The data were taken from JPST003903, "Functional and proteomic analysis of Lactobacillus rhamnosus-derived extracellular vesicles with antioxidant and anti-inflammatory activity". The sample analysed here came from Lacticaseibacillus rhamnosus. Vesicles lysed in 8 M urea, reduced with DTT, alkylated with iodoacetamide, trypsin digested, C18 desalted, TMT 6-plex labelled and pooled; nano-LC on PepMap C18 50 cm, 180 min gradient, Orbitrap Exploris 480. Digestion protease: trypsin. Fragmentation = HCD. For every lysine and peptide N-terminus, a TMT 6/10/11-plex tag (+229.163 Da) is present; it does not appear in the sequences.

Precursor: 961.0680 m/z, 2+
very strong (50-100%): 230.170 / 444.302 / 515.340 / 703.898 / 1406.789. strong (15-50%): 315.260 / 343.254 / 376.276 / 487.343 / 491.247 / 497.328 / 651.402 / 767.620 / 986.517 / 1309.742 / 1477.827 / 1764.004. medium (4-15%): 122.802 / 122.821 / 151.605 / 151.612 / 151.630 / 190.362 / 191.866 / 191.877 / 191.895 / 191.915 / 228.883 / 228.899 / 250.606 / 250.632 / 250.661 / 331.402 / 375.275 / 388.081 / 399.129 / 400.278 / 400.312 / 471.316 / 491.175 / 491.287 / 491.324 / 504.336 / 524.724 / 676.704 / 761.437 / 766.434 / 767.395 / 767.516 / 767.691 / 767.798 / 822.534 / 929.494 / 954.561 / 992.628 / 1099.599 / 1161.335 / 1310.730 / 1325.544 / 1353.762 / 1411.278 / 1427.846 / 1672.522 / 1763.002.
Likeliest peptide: LTAPPLIGYDFQK
Probability correct: 0.99
Other candidates: nothing close
Modified residues: only the fixed ones | Theoretical neutral mass: 1920.1126 Da | Intensity explained: 62% | Bond coverage: 11 of 12 | Observed mass: 1920.121 Da | Order not shown by the fragments: P5-L6
Fragment ions: 376.276 is y1; 504.336 is y2; 651.402 is y3; 766.434 is y4; 929.494 is y5; 986.517 is y6; 1099.599 is y7; 1309.742 is y9; 1406.789 is y10; 703.898 is y10^2; 1477.827 is y11; 343.254 is b1; 444.302 is b2; 515.340 is b3; 822.534 is b6; 992.628 is b8; 497.328 is b3-H2O; 315.260 is a1; 487.343 is a3; 230.170 is tag ion